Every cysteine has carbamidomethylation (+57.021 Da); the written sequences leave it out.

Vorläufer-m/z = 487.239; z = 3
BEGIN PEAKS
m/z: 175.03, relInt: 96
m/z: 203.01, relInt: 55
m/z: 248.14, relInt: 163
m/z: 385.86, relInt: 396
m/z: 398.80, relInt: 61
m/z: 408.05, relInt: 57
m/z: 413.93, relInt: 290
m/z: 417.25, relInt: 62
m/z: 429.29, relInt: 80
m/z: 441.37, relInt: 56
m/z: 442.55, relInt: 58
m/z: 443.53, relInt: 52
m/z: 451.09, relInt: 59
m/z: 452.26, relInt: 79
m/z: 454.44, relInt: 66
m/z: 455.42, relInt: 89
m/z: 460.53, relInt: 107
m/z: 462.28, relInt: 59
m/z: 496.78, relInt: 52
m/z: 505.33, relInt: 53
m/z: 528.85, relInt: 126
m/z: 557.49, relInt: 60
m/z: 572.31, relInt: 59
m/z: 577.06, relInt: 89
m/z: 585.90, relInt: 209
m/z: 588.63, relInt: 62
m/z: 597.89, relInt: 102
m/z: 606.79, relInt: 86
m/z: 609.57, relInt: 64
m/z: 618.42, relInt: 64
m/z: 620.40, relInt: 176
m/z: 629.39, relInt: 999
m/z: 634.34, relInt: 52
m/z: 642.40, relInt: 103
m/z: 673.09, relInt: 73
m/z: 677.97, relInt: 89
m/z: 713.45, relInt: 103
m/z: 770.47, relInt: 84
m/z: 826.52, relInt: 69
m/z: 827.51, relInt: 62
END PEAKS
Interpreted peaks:
ion	m/z
y11(2+)	629.39
y10(2+)	585.90
y11-H2O(2+)	620.40
y2	248.14
y9(2+)	528.85
b6	642.40
y6-H2O	713.45
b11-H2O(2+)	597.89
a2	175.03
y10-H2O(2+)	577.06
b11(2+)	606.79
y12(2+)	673.09
y5	618.42
y4	462.28
b2	203.01
b5	505.33
Possible sequences: {"DSSNTHSLK[+27.9949]VDTK": "40%", "DSSNTHS[+27.9949]LKVDTK": "40%", "DSSNT[+27.9949]HSLKVDTK": "5%"}
Same sequence; the site is what is uncertain.

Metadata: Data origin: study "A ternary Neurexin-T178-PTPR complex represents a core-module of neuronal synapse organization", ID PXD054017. The study covers Mus musculus and Rattus norvegicus. Digest: trypsin. Fragmentation | CID. The fragment scans are low resolution (about ±0.5 m/z).